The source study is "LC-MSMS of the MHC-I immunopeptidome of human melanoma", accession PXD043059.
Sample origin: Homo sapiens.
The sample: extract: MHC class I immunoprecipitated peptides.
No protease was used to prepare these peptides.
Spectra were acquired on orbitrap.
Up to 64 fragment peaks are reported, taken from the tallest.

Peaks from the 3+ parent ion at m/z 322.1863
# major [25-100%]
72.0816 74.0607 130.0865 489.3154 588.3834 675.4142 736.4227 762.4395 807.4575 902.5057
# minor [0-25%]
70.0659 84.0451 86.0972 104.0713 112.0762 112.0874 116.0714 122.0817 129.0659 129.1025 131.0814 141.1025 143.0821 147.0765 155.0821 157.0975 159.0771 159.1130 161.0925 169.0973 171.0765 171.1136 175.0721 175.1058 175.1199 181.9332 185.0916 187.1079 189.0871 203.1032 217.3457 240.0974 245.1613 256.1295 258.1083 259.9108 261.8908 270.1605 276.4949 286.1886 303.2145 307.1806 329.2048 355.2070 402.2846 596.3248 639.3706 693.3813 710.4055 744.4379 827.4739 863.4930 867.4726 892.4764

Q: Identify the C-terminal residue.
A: Arginine, i.e. R.

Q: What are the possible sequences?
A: TTSSVSVKR
Conf.: almost certain

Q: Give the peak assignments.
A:
72.0816: imm. V
74.0607: a1
112.0874: imm. R-NH3
147.0765: int. SS-CO
159.1130: int. SV-CO
161.0925: int. TS-CO
169.0973: int. SV-H2O
171.0765: int. TS-H2O
175.0721: int. SS
175.1058: a2
175.1199: y1
185.0916: b2-H2O
187.1079: int. SV
189.0871: int. TS
203.1032: b2
245.1613: y4++
286.1886: y2-NH3
303.2145: y2
329.2048: y6-H2O++
402.2846: y3
489.3154: y4
588.3834: y5
675.4142: y6
744.4379: y7-H2O
762.4395: y7
863.4930: y8